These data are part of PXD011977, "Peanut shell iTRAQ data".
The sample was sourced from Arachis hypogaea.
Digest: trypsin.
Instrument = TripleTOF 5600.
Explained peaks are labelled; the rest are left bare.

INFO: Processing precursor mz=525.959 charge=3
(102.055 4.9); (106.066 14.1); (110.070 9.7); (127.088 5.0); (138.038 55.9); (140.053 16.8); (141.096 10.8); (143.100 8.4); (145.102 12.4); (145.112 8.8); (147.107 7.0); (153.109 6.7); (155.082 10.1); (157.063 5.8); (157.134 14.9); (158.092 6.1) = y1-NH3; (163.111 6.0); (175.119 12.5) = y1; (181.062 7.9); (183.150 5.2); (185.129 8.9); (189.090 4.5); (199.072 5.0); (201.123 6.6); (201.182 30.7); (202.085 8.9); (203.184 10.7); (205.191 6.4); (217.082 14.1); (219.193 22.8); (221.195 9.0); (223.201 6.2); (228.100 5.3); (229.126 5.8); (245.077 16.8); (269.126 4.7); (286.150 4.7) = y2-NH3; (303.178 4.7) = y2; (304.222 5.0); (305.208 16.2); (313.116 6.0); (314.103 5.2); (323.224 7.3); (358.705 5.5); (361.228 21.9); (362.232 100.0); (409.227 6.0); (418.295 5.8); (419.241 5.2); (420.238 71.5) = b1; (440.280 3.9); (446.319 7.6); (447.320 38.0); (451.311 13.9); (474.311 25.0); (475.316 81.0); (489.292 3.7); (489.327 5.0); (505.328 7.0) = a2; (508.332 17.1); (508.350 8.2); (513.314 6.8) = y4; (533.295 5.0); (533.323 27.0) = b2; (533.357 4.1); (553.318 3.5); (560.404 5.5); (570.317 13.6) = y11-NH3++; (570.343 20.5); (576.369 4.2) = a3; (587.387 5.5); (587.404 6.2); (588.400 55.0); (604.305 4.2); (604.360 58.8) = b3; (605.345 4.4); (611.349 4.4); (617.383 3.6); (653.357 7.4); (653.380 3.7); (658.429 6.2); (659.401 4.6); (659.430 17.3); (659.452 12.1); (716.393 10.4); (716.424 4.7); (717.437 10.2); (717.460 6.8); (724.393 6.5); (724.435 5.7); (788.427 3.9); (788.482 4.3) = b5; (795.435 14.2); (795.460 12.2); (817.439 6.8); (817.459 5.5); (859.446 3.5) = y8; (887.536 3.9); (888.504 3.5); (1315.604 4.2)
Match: (itraq8)-DIAIAAM(ox)GPIQR
Estimated confidence: near certain, 99%
Intensity explained: 18%
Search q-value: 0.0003